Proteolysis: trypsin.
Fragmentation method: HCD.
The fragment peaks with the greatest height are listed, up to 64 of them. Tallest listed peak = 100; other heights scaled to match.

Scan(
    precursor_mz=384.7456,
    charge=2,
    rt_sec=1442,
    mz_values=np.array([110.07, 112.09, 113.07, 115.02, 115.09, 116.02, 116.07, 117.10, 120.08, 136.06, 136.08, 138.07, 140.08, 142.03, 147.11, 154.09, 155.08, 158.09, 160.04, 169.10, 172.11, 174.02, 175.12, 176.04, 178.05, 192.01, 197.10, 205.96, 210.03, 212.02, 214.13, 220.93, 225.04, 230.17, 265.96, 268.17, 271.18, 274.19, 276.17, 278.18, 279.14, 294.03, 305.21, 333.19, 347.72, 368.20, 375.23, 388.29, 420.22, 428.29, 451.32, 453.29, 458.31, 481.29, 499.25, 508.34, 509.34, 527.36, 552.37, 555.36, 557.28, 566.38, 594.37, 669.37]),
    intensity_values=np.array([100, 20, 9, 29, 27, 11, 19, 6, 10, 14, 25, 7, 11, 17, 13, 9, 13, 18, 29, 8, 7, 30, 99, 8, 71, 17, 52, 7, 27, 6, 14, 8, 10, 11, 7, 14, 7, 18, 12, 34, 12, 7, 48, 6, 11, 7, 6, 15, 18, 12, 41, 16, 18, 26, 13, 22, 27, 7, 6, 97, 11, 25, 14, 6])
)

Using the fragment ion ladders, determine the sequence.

Since the precursor at m/z 384.7456 has charge 2+, its neutral mass is 767.477 Da.

With water plus a proton (19.018) as the starting point, the y ladder from the C-terminus reads:
y1 175.12: +156.10 = R
y? 458.31: +283.19 = a stretch of undetermined residues
y? 555.36: +97.05 = P
Mass difference, last y ion to MH+: 213.12 = possibly G + R, or N + V (order not shown)

We read the b series from the N-terminus, starting from a proton (1.007):
b2 214.13: +213.12 = possibly G + R, or N + V (order not shown)
b4 368.20: +154.07 = possibly G + P (order not shown)
b5 481.29: +113.09 = L/I
b6 594.37: +113.08 = L/I
Going from the last b ion to the whole peptide (MH+ minus water): 156.10 = R

Joining the ladders at b 368.20 and y 458.31: 57.02 = G

The steps fix [213.12 Da]PGLLR, where a mass stands for residues that they leave open. L is written for L/I.

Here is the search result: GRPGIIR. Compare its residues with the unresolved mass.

The gap of 213.12 is GR, calculated 213.123.
Total: 767.477 Da calculated, 767.477 Da from the precursor.

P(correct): 95%
Fragment assignments: y1 at 175.12, y4 at 458.31, y5 at 555.36, y5²⁺ at 278.18, b2 at 214.13, b4 at 368.20, b5 at 481.29, b6 at 594.37, y1-NH3 at 158.09, y2-NH3 at 271.18, y6-NH3²⁺ at 347.72, b2-NH3 at 197.10, a5 at 453.29, a6 at 566.38, internal PGI at 268.17, immonium R-NH3 at 112.09